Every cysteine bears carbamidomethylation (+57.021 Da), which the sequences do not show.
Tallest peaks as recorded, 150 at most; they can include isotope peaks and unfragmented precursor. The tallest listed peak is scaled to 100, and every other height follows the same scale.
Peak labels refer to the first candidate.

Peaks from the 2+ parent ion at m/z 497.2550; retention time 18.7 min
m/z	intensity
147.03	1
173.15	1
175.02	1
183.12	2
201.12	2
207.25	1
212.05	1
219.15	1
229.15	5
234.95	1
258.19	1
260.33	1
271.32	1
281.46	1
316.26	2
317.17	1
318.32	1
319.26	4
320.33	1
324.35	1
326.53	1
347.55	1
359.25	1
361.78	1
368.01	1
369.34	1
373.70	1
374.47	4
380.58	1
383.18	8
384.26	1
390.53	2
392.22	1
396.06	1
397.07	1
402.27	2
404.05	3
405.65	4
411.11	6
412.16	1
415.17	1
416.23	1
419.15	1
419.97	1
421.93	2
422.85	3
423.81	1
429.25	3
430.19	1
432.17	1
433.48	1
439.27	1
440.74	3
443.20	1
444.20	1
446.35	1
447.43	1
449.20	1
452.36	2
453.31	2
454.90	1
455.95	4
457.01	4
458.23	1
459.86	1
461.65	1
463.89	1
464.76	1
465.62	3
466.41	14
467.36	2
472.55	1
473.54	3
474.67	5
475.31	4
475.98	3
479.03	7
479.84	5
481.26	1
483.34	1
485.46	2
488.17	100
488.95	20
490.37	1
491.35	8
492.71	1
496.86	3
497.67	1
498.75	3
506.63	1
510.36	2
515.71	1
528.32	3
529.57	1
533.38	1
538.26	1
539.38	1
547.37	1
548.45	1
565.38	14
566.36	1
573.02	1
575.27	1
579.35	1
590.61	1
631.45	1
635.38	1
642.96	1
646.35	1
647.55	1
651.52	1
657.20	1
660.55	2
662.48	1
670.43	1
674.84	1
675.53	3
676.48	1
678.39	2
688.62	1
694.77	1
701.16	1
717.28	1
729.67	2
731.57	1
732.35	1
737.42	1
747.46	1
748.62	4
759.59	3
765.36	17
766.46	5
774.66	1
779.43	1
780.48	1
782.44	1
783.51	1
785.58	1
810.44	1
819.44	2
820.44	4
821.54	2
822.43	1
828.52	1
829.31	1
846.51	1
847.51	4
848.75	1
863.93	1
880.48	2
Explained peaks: b2 at 229.15; b3 at 316.26; y3 at 319.26; b4 at 429.25; b4 isotope at 430.19; y8²⁺ at 440.74; y4 at 466.41; y4 isotope at 467.36; parent-H2O²⁺ at 488.17; b5 at 528.32; y5 at 565.38; y5 isotope at 566.36; b6 at 675.53; b6 isotope at 676.48; y6 at 678.39; y7 at 765.36; y7 isotope at 766.46
Peptide: LDSLVM[+15.9949]GSR
Est. probability: 0.98
Competing matches: nothing close
Mods: oxidation on M6
Monoisotopic mass: 992.4961 Da
Mass error: -0.6 ppm
Matched intensity: 45%
Bonds covered: 6 of 8
Stretches of unproven order: G7-R9

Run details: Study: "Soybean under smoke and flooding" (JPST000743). The sample: organism: Glycine max. The enzyme used for digestion was trypsin. What were the spectra measured on? LTQ Orbitrap. Expect fragment mass errors of up to 0.5 m/z.